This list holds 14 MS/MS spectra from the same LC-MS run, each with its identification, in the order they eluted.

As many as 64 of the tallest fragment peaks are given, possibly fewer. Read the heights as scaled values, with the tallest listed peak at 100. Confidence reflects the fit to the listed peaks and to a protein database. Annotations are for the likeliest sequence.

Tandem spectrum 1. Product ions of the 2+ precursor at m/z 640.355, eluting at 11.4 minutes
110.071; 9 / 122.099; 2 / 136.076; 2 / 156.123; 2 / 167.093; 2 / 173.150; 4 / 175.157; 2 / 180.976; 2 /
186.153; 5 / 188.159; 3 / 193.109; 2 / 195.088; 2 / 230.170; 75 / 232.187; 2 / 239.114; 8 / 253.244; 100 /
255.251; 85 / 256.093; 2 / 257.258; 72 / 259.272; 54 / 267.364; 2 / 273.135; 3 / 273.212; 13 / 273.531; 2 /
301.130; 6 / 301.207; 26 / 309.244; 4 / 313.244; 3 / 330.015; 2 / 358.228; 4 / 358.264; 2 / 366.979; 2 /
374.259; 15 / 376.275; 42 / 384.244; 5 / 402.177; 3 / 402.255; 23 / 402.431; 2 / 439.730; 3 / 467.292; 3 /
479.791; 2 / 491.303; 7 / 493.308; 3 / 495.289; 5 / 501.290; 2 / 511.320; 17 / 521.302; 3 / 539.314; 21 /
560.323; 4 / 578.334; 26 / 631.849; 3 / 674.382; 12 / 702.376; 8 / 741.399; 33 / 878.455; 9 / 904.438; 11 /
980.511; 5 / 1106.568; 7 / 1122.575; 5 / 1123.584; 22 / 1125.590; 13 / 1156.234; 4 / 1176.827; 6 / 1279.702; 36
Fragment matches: 230.170 -> cleaved tag, 376.275 -> y1, 1279.702 -> p, 741.399 -> y4, 578.334 -> y3, 301.207 -> b1, 402.255 -> b2, 539.314 -> b3, 511.320 -> a3, 374.259 -> a2, 273.212 -> a1, 674.382 -> a4, 904.438 -> b6, 878.455 -> y5, 110.071 -> Imm-H, 702.376 -> b4, 491.303 -> y2, 384.244 -> b2-H2O, 560.323 -> y3-H2O, 521.302 -> b3-H2O, 402.177 -> THY internal, 439.730 -> y5++, 358.264 -> y1-H2O, 136.076 -> Imm-Y
Leading candidate: [TMT6plex]-ATHYSDK[TMT6plex] (0.99)
Formula: C51[13C]8H92N12[15N]2O17
Share of listed intensity explained: 47%
Bond coverage: 6 of 6

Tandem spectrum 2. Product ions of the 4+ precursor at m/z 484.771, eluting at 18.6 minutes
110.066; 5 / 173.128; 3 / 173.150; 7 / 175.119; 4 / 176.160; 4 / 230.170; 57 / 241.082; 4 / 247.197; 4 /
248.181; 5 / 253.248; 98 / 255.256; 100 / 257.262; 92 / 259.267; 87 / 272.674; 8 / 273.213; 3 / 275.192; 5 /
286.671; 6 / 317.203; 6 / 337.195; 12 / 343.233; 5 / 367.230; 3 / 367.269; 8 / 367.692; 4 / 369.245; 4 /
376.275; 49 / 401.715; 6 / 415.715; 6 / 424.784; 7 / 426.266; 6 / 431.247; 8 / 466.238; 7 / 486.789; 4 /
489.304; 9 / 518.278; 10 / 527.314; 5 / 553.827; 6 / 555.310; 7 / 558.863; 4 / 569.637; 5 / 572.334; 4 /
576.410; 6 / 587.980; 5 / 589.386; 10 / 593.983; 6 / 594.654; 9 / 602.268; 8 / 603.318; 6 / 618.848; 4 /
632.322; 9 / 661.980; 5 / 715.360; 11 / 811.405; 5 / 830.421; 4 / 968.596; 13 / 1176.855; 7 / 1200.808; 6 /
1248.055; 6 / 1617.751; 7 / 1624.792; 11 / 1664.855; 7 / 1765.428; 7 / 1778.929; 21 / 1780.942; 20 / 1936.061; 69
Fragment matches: 1936.061 -> p, 230.170 -> cleaved tag, 376.275 -> y1, 489.304 -> y4++, 602.268 -> b8++, 367.269 -> y2++, 555.310 -> b3-NH3, 424.784 -> y3++, 415.715 -> b5++, 426.266 -> b2-NH3, 286.671 -> b3++, 553.827 -> y5++, 572.334 -> b3, 830.421 -> b5
Leading candidate: [TMT6plex]-RGEEEEEDK[TMT6plex]K[TMT6plex] (0.90)
Formula: C73[13C]12H141N18[15N]3O29
Share of listed intensity explained: 26%
Bond coverage: 6 of 9

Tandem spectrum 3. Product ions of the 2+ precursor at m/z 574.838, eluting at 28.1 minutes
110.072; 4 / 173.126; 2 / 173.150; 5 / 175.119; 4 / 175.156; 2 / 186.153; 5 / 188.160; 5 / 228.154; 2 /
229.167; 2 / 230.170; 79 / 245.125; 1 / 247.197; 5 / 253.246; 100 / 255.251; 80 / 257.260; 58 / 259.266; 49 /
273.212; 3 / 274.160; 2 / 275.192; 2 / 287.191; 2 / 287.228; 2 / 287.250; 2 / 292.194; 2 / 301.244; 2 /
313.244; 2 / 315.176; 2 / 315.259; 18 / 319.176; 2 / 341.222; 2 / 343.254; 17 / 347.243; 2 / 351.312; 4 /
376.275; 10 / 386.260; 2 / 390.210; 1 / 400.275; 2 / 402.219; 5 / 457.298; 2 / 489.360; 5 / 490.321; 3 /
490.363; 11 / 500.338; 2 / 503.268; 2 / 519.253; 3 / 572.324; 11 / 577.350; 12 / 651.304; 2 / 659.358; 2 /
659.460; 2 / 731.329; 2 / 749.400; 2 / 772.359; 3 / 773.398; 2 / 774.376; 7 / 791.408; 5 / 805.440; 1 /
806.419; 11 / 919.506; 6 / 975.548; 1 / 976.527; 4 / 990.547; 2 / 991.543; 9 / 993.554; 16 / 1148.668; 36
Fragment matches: 230.170 -> cleaved tag, 1148.668 -> p, 315.259 -> a1, 343.254 -> b1, 577.350 -> y3, 572.324 -> b4, 806.419 -> y6, 376.275 -> y1, 490.321 -> y2, 400.275 -> b2, 773.398 -> b6, 659.358 -> b5, 749.400 -> y5, 457.298 -> b3
Leading candidate: [TMT6plex]-LGGDSNK[TMT6plex] (0.90)
Formula: C43[13C]8H87N11[15N]2O16
Share of listed intensity explained: 32%
Bond coverage: 6 of 6

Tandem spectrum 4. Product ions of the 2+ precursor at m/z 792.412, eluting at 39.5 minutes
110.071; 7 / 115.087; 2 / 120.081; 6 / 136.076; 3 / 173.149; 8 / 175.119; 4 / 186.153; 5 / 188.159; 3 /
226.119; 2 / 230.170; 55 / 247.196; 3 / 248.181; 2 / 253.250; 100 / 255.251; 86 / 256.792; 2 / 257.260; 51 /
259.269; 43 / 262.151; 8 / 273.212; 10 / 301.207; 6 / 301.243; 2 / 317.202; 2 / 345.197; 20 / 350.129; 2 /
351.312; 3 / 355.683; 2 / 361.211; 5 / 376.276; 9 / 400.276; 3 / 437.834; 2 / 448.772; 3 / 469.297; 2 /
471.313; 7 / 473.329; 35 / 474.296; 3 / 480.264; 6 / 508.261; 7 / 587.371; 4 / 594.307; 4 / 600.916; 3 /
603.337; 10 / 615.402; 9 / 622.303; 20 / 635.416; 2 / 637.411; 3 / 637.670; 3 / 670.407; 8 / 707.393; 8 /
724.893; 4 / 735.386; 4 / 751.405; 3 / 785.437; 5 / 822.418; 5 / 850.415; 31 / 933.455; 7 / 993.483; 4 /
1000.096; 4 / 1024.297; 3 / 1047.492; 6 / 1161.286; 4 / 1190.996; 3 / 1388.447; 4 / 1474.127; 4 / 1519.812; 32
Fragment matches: 230.170 -> cleaved tag, 473.329 -> y2, 850.415 -> b5, 345.197 -> b1, 622.303 -> b3, 376.276 -> y1, 670.407 -> y4-CH4SO, 707.393 -> a4, 508.261 -> b2, 933.455 -> b6-CH4SO, 1047.492 -> b7-CH4SO, 480.264 -> a2, 822.418 -> a5, 785.437 -> y5-CH4SO, 594.307 -> a3, 735.386 -> b4, 587.371 -> y3, 136.076 -> Imm-Y, 317.202 -> a1
Leading candidate: [TMT6plex]-DYNIDM[Oxidation]NPK[TMT6plex] (0.99)
Formula: C63[13C]8H112N14[15N]2O22S
Share of listed intensity explained: 33%
Bond coverage: 8 of 8

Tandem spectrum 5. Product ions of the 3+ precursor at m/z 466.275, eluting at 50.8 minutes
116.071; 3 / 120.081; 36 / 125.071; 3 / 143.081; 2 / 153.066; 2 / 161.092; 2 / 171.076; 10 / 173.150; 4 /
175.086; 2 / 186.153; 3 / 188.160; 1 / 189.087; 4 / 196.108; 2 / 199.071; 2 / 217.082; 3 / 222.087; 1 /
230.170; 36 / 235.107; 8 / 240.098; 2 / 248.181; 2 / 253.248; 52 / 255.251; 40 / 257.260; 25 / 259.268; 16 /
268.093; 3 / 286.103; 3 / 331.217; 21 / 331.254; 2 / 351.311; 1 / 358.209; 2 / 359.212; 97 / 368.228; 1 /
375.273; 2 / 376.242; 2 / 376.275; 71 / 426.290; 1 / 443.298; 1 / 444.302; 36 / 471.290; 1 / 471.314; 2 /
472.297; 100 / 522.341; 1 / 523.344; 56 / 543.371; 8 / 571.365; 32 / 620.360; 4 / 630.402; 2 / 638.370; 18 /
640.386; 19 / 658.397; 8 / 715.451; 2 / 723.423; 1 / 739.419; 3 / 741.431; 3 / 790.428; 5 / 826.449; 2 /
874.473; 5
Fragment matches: 472.297 -> b2, 359.212 -> b1, 376.275 -> y1, 523.344 -> y2, 120.081 -> Imm-F, 230.170 -> cleaved tag, 444.302 -> a2, 571.365 -> b3, 331.217 -> a1, 640.386 -> b4-H2O, 638.370 -> y3, 171.076 -> ST-H2O internal, 543.371 -> a3, 658.397 -> b4, 874.473 -> b6, 620.360 -> y3-H2O, 189.087 -> ST internal, 217.082 -> TD internal, 741.431 -> b5-H2O, 739.419 -> y4, 630.402 -> a4, 161.092 -> ST-CO internal, 826.449 -> y5, 199.071 -> TD-H2O internal
Leading candidate: [TMT6plex]-EIVSTDFK[TMT6plex] (0.99)
Formula: C58[13C]8H107N11[15N]2O19
Share of listed intensity explained: 74%
Bond coverage: 7 of 7

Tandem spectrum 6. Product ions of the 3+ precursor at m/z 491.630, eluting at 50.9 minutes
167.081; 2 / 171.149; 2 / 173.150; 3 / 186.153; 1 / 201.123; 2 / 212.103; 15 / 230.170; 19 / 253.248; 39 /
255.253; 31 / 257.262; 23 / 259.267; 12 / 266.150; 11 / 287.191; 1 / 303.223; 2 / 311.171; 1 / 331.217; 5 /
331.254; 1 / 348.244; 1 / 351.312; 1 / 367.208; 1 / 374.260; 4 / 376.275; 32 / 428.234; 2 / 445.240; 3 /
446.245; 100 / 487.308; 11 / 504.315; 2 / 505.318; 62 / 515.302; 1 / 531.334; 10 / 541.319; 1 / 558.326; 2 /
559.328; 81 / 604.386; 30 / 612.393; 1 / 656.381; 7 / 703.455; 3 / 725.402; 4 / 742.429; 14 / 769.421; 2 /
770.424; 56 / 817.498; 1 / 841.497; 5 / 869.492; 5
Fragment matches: 446.245 -> b2, 559.328 -> b3, 505.318 -> y2, 770.424 -> b5, 376.275 -> y1, 604.386 -> y3, 230.170 -> cleaved tag, 212.103 -> PN internal, 742.429 -> a5, 487.308 -> y2-H2O, 531.334 -> a3, 656.381 -> b4, 331.217 -> b1, 869.492 -> b6, 841.497 -> a6, 703.455 -> y4, 428.234 -> b2-H2O, 303.223 -> a1, 817.498 -> y5, 541.319 -> b3-H2O, 311.171 -> PNV internal
Leading candidate: [TMT6plex]-TDLPNVVEK[TMT6plex] (0.99)
Formula: C60[13C]8H115N13[15N]2O20
Share of listed intensity explained: 75%
Bond coverage: 8 of 8

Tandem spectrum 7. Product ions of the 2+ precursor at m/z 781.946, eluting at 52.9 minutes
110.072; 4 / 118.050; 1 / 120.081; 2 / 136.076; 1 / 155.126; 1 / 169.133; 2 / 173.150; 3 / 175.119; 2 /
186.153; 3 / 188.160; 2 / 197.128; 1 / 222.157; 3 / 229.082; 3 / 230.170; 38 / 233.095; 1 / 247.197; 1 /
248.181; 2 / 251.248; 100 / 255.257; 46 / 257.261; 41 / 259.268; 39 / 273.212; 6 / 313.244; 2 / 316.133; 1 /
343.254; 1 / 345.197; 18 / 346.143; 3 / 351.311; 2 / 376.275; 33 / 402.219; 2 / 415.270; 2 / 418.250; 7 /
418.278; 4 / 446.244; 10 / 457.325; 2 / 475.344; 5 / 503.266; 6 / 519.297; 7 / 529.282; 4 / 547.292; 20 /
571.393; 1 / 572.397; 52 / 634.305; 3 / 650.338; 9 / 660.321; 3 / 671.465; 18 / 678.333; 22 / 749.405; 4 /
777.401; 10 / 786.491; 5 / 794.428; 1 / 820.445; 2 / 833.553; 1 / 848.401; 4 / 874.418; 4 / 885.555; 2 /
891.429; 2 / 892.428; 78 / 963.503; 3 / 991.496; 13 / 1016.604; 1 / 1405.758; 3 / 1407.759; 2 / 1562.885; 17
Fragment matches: 892.428 -> b6, 572.397 -> y3, 230.170 -> cleaved tag, 376.275 -> y1, 678.333 -> b4, 547.292 -> b3, 345.197 -> b1, 671.465 -> y4, 1562.885 -> p, 991.496 -> b7, 446.244 -> b2, 777.401 -> b5, 650.338 -> a4, 519.297 -> a3, 418.250 -> a2, 475.344 -> y2, 786.491 -> y5, 874.418 -> b6-H2O, 529.282 -> b3-H2O, 749.405 -> a5, 660.321 -> b4-H2O, 963.503 -> a7, 346.143 -> MVD internal, 885.555 -> y6, 169.133 -> VP-CO internal, 197.128 -> VP internal, 233.095 -> TM internal, 1016.604 -> y7
Leading candidate: [TMT6plex]-DTTMVDVPVK[TMT6plex] (0.99)
Formula: C63[13C]8H121N13[15N]2O21S
Share of listed intensity explained: 56%
Bond coverage: 9 of 9

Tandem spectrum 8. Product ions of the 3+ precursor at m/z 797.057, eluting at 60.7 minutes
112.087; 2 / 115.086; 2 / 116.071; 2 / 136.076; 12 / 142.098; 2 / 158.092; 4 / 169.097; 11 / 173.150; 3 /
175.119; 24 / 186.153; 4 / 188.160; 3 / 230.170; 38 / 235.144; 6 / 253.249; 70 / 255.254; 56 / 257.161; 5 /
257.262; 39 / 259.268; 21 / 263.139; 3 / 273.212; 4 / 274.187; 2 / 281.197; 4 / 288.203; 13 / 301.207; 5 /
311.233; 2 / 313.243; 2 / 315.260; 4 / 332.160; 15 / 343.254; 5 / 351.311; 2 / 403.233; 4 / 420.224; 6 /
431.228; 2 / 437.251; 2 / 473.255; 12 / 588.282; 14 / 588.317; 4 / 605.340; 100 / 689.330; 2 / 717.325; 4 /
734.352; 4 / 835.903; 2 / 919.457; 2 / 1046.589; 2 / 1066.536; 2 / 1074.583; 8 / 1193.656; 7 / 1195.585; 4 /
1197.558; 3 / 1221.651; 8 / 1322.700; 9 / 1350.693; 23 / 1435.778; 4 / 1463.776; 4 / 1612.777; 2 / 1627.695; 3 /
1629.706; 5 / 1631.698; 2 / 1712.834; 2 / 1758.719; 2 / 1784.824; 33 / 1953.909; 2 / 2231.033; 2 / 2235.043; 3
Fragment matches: 605.340 -> y5, 230.170 -> cleaved tag, 1784.824 -> b12, 175.119 -> y1, 1350.693 -> b8, 332.160 -> PAY internal, 588.282 -> b4, 473.255 -> b3, 136.076 -> Imm-Y, 169.097 -> PA internal, 1322.700 -> a8, 1221.651 -> b7, 1074.583 -> b6, 1193.656 -> a7, 420.224 -> y3-NH3, 235.144 -> YV-CO internal, 301.207 -> b1, 257.161 -> y2-NH3, 588.317 -> y5-NH3, 273.212 -> a1, 717.325 -> b5, 158.092 -> y1-NH3, 1463.776 -> b9, 1435.778 -> a9, 263.139 -> YV internal, 1046.589 -> a6, 1612.777 -> b10, 689.330 -> a5, 431.228 -> PAYV internal, 274.187 -> y2, 437.251 -> y3, 112.087 -> Imm-R-NH3
Leading candidate: [+229.1629]-AGDDEK[+229.1629]FEIC[+45.9877]GDPAYVR (0.90)

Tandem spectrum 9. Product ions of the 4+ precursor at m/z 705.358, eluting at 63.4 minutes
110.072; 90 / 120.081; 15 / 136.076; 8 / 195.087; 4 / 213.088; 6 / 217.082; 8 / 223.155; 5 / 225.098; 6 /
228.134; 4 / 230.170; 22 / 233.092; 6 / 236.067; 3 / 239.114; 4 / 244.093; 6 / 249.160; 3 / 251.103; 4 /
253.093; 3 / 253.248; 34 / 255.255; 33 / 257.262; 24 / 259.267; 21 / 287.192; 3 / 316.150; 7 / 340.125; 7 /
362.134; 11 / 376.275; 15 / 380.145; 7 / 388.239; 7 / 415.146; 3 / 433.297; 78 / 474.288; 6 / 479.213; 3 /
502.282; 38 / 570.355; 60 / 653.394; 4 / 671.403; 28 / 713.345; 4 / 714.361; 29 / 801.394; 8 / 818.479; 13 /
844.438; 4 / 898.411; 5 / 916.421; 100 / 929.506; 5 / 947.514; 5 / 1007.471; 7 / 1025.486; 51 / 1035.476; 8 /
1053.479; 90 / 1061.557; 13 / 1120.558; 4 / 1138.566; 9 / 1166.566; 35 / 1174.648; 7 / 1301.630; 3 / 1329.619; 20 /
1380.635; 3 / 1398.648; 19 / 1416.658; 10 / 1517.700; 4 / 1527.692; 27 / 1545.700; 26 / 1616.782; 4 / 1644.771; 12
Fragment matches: 916.421 -> b7, 110.072 -> Imm-H, 1053.479 -> b8, 433.297 -> y2, 570.355 -> y3, 1025.486 -> a8, 502.282 -> b3, 1166.566 -> b9, 714.361 -> b5, 671.403 -> y4, 1527.692 -> b12-H2O, 1545.700 -> b12, 230.170 -> cleaved tag, 1329.619 -> b10, 1398.648 -> b11-H2O, 120.081 -> Imm-F, 376.275 -> y1, 1061.557 -> y7, 818.479 -> y5, 1644.771 -> b13, 362.134 -> YSE-H2O internal, 1416.658 -> b11, 1138.566 -> a9, 801.394 -> b6, 1035.476 -> b8-H2O, 217.082 -> SE internal, 136.076 -> Imm-Y, 316.150 -> SEV internal, 380.145 -> YSE internal, 388.239 -> b2, 1174.648 -> y8, 340.125 -> SDH internal, 225.098 -> DH-CO internal, 233.092 -> YS-H2O internal, 244.093 -> NE internal, 474.288 -> a3, 213.088 -> PD internal, 947.514 -> y6, 898.411 -> b7-H2O, 929.506 -> y6-H2O, 1517.700 -> a12, 653.394 -> y4-H2O, 239.114 -> TH internal, 228.134 -> LN internal, 1616.782 -> a13, 251.103 -> YS internal, 195.087 -> HG internal, 253.093 -> DH internal, 287.192 -> b1, 415.146 -> PDSD internal, 479.213 -> YSEV internal, 1301.630 -> a10
Leading candidate: [TMT6plex]-GTNPDSDHIYSEVLNEFTHGK[TMT6plex] (0.99)
Formula: C118[13C]8H190N30[15N]2O41
Share of listed intensity explained: 87%
Bond coverage: 19 of 20

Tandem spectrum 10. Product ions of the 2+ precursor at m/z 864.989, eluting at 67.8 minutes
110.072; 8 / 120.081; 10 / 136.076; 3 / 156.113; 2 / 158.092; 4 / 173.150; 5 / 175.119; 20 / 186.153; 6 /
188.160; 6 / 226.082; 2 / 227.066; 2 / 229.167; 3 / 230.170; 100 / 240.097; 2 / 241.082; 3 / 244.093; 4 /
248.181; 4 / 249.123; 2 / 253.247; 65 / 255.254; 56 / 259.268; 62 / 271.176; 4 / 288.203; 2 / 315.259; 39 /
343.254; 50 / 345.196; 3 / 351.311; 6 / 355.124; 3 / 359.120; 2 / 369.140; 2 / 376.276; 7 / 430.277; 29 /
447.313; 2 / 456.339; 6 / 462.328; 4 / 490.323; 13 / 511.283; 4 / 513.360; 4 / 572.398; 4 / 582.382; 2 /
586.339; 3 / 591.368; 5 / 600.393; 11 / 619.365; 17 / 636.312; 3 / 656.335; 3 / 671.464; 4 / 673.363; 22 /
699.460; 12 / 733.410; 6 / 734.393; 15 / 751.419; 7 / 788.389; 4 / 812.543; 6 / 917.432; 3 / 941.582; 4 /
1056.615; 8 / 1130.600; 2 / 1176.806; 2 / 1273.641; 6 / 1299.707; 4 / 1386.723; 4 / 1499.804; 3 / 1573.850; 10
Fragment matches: 230.170 -> cleaved tag, 343.254 -> b1, 315.259 -> a1, 430.277 -> y4, 673.363 -> y6, 175.119 -> y1, 699.460 -> b5, 600.393 -> b4, 1056.615 -> b8, 1273.641 -> y12, 456.339 -> b2, 812.543 -> b6, 1299.707 -> b10, 1386.723 -> y13, 513.360 -> b3, 158.092 -> y1-NH3, 941.582 -> b7, 788.389 -> y7, 271.176 -> y2-NH3, 671.464 -> a5, 572.398 -> a4, 917.432 -> y8, 656.335 -> y6-NH3, 288.203 -> y2, 582.382 -> b4-H2O, 359.120 -> DQD internal
Leading candidate: [TMT6plex]-LLGSVLEDQDAALR (0.99)
Formula: C72[13C]4H130N19[15N]O25
Share of listed intensity explained: 50%
Bond coverage: 11 of 13

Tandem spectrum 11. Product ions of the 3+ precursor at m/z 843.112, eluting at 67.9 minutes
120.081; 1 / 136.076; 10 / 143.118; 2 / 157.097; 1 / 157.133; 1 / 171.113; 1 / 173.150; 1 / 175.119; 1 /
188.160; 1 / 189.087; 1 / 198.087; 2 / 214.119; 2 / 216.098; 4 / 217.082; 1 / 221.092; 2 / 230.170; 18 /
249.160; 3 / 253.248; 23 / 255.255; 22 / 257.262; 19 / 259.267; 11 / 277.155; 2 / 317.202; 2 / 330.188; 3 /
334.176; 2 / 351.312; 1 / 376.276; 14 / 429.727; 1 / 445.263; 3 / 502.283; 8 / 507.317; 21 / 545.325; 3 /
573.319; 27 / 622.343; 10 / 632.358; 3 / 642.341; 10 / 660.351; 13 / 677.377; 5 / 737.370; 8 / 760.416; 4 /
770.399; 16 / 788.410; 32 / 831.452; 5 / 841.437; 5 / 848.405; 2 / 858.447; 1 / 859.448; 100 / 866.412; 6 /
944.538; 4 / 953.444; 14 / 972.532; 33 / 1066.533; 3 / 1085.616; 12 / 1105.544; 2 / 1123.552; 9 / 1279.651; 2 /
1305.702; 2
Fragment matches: 859.448 -> b7, 972.532 -> b8, 788.410 -> b6, 573.319 -> b4, 507.317 -> y2, 230.170 -> cleaved tag, 770.399 -> b6-H2O, 376.276 -> y1, 953.444 -> y6, 660.351 -> b5, 1085.616 -> b9, 136.076 -> Imm-Y, 642.341 -> b5-H2O, 622.343 -> y3, 1123.552 -> y8, 737.370 -> y4, 502.283 -> b3, 866.412 -> y5, 841.437 -> b7-H2O, 831.452 -> a7, 760.416 -> a6, 216.098 -> SQ internal, 944.538 -> a8, 249.160 -> LY-CO internal, 445.263 -> b2, 545.325 -> a4, 632.358 -> a5, 1066.533 -> y7, 334.176 -> LYG internal, 198.087 -> SQ-H2O internal, 277.155 -> LY internal, 1279.651 -> y10, 221.092 -> YG internal, 1305.702 -> b11, 143.118 -> GL-CO internal, 214.119 -> GVG internal, 848.405 -> y5-H2O, 317.202 -> b1, 1105.544 -> y8-H2O, 217.082 -> SE internal, 157.097 -> GV internal, 189.087 -> SE-CO internal, 171.113 -> GL internal
Leading candidate: [TMT6plex]-SQGASQAILYGVGLSEDDMK[TMT6plex] (0.99)
Formula: C103[13C]8H181N25[15N]2O37S
Share of listed intensity explained: 82%
Bond coverage: 19 of 19

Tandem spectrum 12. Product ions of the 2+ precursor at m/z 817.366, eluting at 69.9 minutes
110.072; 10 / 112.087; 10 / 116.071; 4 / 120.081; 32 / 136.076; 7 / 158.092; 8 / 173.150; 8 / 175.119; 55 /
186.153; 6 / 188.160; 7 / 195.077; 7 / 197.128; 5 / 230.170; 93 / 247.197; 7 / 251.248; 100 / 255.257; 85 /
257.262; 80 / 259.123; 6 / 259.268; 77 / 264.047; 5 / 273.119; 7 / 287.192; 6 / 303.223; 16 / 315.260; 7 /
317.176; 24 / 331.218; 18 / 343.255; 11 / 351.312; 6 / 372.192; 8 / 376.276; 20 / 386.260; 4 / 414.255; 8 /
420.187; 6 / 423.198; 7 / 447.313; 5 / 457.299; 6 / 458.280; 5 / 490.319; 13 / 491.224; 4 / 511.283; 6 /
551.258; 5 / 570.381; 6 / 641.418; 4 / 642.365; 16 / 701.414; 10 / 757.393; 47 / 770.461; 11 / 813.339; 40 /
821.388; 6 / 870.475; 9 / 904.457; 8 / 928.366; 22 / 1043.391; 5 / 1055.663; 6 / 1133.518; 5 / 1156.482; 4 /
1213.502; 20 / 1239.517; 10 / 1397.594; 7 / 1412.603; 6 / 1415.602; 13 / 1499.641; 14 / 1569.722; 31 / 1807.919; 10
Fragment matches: 230.170 -> cleaved tag, 175.119 -> y1, 757.393 -> b5-CH4SO, 813.339 -> y6, 120.081 -> Imm-F, 928.366 -> y7, 331.218 -> b1, 303.223 -> a1, 642.365 -> b4-CH4SO, 112.087 -> Imm-R-NH3, 1239.517 -> y10-CH4SO, 870.475 -> b6-CH4SO, 158.092 -> y1-NH3, 414.255 -> b2-CH4SO, 273.119 -> y2-NH3, 420.187 -> y3-NH3, 821.388 -> b5, 1133.518 -> b8-CH4SO, 551.258 -> y4, 1043.391 -> y8, 1156.482 -> y9
Leading candidate: [+229.1629]-TM[+15.9949]LDDLC[+45.9877]NFDR (0.90)

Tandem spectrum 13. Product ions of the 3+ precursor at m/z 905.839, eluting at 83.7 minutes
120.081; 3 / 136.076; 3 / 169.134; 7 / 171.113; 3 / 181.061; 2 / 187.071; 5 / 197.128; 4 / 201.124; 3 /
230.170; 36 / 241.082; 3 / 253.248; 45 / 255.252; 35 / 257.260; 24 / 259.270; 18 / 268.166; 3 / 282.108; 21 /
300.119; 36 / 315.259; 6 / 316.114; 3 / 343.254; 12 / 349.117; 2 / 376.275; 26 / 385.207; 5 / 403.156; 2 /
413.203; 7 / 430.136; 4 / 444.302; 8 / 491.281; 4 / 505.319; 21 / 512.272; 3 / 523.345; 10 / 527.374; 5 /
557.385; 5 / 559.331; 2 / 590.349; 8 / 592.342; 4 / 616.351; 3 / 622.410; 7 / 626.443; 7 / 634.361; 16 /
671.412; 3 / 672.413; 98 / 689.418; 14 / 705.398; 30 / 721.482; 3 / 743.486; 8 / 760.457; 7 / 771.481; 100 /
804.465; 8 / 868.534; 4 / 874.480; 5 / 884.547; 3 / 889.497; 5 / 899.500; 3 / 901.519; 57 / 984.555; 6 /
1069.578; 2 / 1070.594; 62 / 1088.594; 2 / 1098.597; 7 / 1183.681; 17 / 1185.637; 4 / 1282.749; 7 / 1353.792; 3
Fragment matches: 771.481 -> b5, 672.413 -> b4, 1070.594 -> b8, 901.519 -> y6, 230.170 -> cleaved tag, 300.119 -> PSD internal, 705.398 -> y4, 376.275 -> y1, 505.319 -> y2, 282.108 -> PSD-H2O internal, 1183.681 -> b9, 634.361 -> y3, 343.254 -> b1, 743.486 -> a5, 444.302 -> b2, 804.465 -> y5, 169.134 -> VP-CO internal, 1282.749 -> b10, 1098.597 -> y8-CH4SO, 413.203 -> PSDL internal, 984.555 -> y7-CH4SO, 315.259 -> a1, 557.385 -> b3, 197.128 -> VP internal, 868.534 -> b6, 1185.637 -> y9-CH4SO, 201.124 -> LS internal, 171.113 -> VA internal, 616.351 -> y3-H2O, 268.166 -> PVA internal, 512.272 -> PSDLV internal, 1353.792 -> b11, 349.117 -> SNM[Oxidation] internal
Leading candidate: [TMT6plex]-ITLDVPSDLVALSNM[Oxidation]PVAEEK[TMT6plex] (0.99)
Formula: C114[13C]8H205N25[15N]2O39S
Share of listed intensity explained: 72%
Bond coverage: 16 of 20

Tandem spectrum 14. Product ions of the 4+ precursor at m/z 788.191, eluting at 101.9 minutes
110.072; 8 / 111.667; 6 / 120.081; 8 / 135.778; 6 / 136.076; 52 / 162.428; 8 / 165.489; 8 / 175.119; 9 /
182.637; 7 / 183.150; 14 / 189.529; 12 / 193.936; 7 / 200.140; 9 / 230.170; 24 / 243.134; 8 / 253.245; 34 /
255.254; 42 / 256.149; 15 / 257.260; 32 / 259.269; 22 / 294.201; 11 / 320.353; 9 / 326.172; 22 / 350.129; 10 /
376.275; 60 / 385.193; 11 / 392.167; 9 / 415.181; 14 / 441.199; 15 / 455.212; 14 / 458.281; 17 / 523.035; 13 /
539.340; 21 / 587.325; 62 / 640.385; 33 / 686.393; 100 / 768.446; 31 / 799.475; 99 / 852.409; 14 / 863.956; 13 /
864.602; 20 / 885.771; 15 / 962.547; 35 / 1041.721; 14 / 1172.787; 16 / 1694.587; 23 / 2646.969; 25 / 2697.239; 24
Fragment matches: 686.393 -> b4, 799.475 -> b5, 587.325 -> b3, 376.275 -> y1, 136.076 -> Imm-Y, 962.547 -> b6, 640.385 -> y3, 768.446 -> y4, 230.170 -> cleaved tag, 326.172 -> DPI internal, 539.340 -> y2, 458.281 -> b2, 441.199 -> DPID internal, 415.181 -> DEVA internal, 455.212 -> PIDE internal, 243.134 -> IE internal
Leading candidate: [TMT6plex]-DIEVLYLVDPIDEVAIQNLQTYK[TMT6plex] (0.90)
Formula: C139[13C]8H235N29[15N]2O44
Share of listed intensity explained: 56%
Bond coverage: 9 of 22

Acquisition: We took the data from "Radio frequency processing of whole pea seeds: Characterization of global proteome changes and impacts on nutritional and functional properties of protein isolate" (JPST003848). Sample origin: Lathyrus oleraceus subsp. oleraceus. Conditions of this sample: material: seed protein isolate. Digested with trypsin. The instrument used was Q Exactive.